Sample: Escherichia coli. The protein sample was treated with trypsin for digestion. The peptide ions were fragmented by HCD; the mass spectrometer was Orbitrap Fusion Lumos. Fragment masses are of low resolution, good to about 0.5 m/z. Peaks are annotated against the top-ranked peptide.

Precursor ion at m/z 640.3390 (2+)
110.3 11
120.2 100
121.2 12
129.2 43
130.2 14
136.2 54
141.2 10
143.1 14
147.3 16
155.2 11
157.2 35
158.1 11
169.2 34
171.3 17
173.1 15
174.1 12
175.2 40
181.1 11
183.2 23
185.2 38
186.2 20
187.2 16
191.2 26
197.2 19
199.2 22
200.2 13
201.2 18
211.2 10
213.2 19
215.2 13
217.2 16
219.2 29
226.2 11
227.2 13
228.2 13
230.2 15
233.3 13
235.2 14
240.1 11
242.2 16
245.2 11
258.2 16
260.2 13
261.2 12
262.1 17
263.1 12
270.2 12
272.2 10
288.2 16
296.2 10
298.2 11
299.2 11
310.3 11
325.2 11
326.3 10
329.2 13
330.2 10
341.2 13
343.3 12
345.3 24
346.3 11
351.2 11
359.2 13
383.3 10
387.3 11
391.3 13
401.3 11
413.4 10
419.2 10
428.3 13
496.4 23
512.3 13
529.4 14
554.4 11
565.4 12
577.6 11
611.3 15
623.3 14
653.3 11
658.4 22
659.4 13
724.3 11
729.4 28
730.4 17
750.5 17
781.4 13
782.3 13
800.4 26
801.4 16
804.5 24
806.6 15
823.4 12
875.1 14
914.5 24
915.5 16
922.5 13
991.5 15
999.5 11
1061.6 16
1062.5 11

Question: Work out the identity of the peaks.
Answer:
  157.2 y1-H2O
  175.2 y1
  219.2 b2
  270.2 y2-H2O
  288.2 y2
  383.3 y3-H2O
  401.3 y3
  512.3 y4-NH3
  529.4 y4
  658.4 y5
  729.4 y6
  730.4 y6 M+1
  800.4 y7
  801.4 y7 M+1
  914.5 y8
  915.5 y8 M+1
  1061.6 y9
  1062.5 y9 M+1

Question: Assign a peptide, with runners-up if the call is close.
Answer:
  FAFNAAEQLIR (highly likely)

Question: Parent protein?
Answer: Alpha-ketoglutarate-dependent dioxygenase AlkB (alkB, P05050), residues 25 to 35.

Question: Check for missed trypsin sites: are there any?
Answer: None were missed.

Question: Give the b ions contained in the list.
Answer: b2.